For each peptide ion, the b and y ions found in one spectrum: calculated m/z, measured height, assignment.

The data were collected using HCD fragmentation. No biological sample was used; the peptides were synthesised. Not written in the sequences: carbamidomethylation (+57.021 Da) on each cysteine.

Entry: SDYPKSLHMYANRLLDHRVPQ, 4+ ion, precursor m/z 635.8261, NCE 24
147.076 41 y(1)
203.066 13 b(2)
244.129 9 y(2)
366.130 7 b(3)
464.730 48 b(8)++
530.250 12 b(9)++
538.284 12 y(13)+++
583.970 11 y(14)+++
597.307 3 b(15)+++
611.782 3 b(10)++
650.676 7 y(16)+++
659.871 17 y(11)++
693.374 6 y(17)+++
725.725 100 y(18)+++
741.402 46 y(12)++
751.385 6 y(6)
766.392 7 b(19)+++
780.079 37 y(19)+++
791.393 10 b(7)
798.743 8 b(20)+++
806.922 48 y(13)++
818.422 4 y(20)+++
838.914 5 b(14)++
875.452 4 y(14)++
928.452 6 b(8)
952.970 3 b(16)++
975.510 4 y(16)++

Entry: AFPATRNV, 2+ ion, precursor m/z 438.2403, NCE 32
118.086 2 y(1)
219.113 7 b(2)
329.188 90 y(6)++
388.230 2 y(3)
489.278 37 y(4)
560.315 79 y(5)
657.368 100 y(6)

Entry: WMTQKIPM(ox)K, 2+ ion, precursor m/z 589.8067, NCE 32
147.113 16 y(1)
294.148 9 y(2)
318.127 15 b(2)
380.723 1 y(6)++
391.201 100 y(3)
419.175 7 b(3)
431.247 11 y(7)++
496.767 10 y(8)++
504.285 11 y(4)
547.233 2 b(4)
632.380 10 y(5)
675.328 4 b(5)
760.439 7 y(6)
788.412 17 b(6)
861.486 35 y(7)
992.527 9 y(8)
1032.500 2 b(8)